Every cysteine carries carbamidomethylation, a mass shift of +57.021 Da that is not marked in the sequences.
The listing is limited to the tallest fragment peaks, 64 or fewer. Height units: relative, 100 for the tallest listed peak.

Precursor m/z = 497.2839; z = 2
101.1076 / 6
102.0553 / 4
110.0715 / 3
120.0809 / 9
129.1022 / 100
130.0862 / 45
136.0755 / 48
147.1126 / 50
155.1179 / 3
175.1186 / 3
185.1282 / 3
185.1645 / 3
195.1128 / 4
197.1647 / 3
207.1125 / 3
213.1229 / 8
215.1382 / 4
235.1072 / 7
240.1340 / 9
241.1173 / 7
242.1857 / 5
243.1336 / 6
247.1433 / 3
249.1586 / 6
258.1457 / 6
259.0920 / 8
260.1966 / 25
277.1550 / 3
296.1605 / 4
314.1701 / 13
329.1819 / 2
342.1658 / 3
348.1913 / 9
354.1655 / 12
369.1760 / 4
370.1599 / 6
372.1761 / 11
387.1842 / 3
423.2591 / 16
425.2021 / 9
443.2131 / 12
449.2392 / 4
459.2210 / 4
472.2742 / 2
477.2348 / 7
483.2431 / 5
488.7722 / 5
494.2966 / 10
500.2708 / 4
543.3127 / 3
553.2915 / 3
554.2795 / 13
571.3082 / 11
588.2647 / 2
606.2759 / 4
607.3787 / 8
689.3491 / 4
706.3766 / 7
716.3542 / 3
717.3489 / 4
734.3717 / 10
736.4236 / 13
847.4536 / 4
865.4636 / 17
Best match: KEELAYLK, confident, 99%
Elemental formula: C46H76N10O14
Precursor error: -1.0 ppm
Share of listed intensity explained: 88%
Bond coverage: 7 of 7
Precursor neutral mass: 992.553 Da
Specificity: one end was not made by the enzyme
Labelled peaks:
* 129.1022 = y1-H2O
* 147.1126 = y1
* 136.0755 = immonium Y
* 130.0862 = y1-NH3
* 260.1966 = y2
* 865.4636 = y7
* 423.2591 = y3
* 554.2795 = b5-NH3
* 314.1701 = ELA internal
* 736.4236 = y6
* 443.2131 = EELA internal
* 354.1655 = EEL-H2O internal
* 372.1761 = EEL internal
* 571.3082 = b5
* 734.3717 = b6
* 494.2966 = y4
* 240.1340 = b2-H2O
* 348.1913 = LAY internal
* 607.3787 = y5
* 259.0920 = EE internal
* 235.1072 = AY internal
* 706.3766 = a6
* 477.2348 = ELAY internal
* 241.1173 = b2-NH3
* 370.1599 = b3-NH3
* 243.1336 = EL internal
* 101.1076 = a1
* 258.1457 = b2
* 488.7722 = parent-NH3²⁺
* 483.2431 = b4-NH3
* 242.1857 = y2-H2O
* 296.1605 = ELA-H2O internal
* 847.4536 = b7
* 369.1760 = b3-H2O
* 215.1382 = EL-CO internal
* 102.0553 = immonium E
* 717.3489 = b6-NH3
* 500.2708 = b4
* 387.1842 = b3
* 543.3127 = a5
* 185.1282 = LA internal
* 207.1125 = AY-CO internal
* 277.1550 = b5-H2O²⁺
* 553.2915 = b5-H2O
* 716.3542 = b6-H2O
* 472.2742 = a4

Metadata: The sample material stems from Arabidopsis thaliana. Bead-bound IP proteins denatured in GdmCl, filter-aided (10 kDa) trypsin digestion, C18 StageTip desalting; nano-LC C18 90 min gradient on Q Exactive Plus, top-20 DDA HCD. Sample details: genotype: FER-GFP transgenic; treatment: FER-GFP pull-down. Enzyme used for proteolysis: trypsin. Fragmentation was carried out by HCD, with Q Exactive Plus as the instrument.